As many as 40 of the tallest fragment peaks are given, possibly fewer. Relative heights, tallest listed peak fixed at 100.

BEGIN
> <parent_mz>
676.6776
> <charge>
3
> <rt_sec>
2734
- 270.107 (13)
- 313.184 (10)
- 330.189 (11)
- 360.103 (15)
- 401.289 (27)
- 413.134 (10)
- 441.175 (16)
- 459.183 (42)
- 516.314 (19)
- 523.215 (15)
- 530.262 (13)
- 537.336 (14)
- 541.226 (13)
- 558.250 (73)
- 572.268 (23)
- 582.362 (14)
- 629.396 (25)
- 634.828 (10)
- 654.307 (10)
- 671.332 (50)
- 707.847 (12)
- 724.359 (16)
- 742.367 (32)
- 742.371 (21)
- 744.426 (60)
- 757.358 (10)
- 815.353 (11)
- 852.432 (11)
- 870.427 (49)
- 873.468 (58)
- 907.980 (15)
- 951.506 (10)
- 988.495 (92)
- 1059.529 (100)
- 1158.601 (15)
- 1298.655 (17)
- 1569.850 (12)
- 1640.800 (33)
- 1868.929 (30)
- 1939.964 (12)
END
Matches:
- GSDQAVLAQVADEDLDLLR (confidence 0.99)
Modified residues: none | Chemical formula: C85H142N24O33 | Mass error: -3.0 ppm | Bonds covered: 12 of 18 | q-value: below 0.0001 | Organism: Caulobacter vibrioides | Precursor neutral mass: 2027.011 Da | Stretches of unproven order: G1-A5, L17-R19
Matched peaks: 313.184 [internal LAQ], 360.103 [internal DED], 401.289 [y3], 441.175 [b5-H2O], 459.183 [b5], 516.314 [y4], 530.262 [y9++], 541.226 [b6-NH3], 558.250 [b6], 629.396 [y5], 634.828 [y11-H2O++], 654.307 [b7-NH3], 671.332 [b7], 724.359 [b8-H2O], 742.371 [b8], 744.426 [y6], 852.432 [b9-H2O], 870.427 [b9], 873.468 [y7], 988.495 [y8], 1059.529 [y9], 1158.601 [y10], 1569.850 [y14]

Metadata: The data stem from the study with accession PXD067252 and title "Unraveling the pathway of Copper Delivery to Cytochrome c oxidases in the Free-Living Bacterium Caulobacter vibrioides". The analysed material came from Caulobacter vibrioides NA1000. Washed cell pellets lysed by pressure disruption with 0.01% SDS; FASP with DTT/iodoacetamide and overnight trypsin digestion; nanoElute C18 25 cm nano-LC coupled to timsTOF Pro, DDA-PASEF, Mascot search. Sample conditions: strain: NA1000; material: whole cells. Protease for the digest: trypsin. Acquisition instrument: timsTOF Pro.